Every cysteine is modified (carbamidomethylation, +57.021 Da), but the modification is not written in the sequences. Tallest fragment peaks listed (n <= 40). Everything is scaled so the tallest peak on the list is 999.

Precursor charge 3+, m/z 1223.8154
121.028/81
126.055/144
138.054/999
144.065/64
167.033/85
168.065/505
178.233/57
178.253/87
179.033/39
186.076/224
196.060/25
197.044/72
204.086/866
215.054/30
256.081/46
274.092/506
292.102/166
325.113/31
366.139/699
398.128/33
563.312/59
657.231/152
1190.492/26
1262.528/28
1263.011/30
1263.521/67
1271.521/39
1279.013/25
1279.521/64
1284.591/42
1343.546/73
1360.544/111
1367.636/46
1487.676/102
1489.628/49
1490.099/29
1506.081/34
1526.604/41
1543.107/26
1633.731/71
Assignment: unknown

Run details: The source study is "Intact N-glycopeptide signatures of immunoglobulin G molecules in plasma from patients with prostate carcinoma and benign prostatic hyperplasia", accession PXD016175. Conditions of this sample: organism: Homo sapiens; material: blood plasma, purified IgG; clinical group: benign prostatic hyperplasia; extract: HILIC N-glycopeptide enrichment. The enzyme used for digestion was trypsin. How were the spectra acquired? On Orbitrap Fusion Lumos, using HCD.